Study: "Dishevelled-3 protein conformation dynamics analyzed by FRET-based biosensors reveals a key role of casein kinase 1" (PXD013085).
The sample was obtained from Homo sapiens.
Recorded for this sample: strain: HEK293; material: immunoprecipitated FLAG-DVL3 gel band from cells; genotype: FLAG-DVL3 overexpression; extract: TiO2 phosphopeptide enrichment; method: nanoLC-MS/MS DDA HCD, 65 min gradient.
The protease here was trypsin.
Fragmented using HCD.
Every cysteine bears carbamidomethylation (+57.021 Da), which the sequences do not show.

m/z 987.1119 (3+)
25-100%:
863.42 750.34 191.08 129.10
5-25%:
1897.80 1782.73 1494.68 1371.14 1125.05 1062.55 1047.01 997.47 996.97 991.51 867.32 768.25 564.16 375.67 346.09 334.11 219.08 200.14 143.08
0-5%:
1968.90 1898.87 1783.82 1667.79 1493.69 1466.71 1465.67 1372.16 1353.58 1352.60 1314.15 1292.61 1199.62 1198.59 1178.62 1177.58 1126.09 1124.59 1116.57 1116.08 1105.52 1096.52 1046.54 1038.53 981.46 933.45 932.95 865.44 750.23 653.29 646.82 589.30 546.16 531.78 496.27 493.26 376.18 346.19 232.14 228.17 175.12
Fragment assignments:
- 175.12: y_1 +R
- 232.14: y_2 +G
- 346.19: y_3 +N
- 493.26: y_4 +F
- 653.29: y_5 +C
- 750.34: y_6 +P
- 375.67: y_6^2
- 863.42: y_7 +L
- 991.51: y_8 +K
- 496.27: y_8^2
- 1062.55: y_9 +A
- 531.78: y_9^2
- 1493.69: y_13
- 996.97: y_17^2
- 219.08: b_2 +SM
- 334.11: b_3 +D
- 564.16: b_5 +DD
- 768.25: b_7 +FG
- 867.32: b_8 +V
- 1465.67: b_13
- 1782.73: b_16 +SDD
- 546.16: b_5-H2O
- 750.23: b_7-H2O
- 191.08: a_2
- 200.14: int. AK
- 228.17: int. VK
- 346.09: int. DDD
- 997.47: y_17^2+i
Likeliest peptide: SMDDDFGVVKEEISDDNAKLPCFNGR at M+1 - 0.90
PTMs: only the fixed ones | Elemental formula: C124H192N34O46S2 | Monoisotopic mass: 2957.3171 Da | Intensity explained: 62% | Precursor neutral mass: 2958.314 Da (M+1 peak) | Order not fixed by the main ion series: S1-M2, F6-G7, K10-I13, S14-D16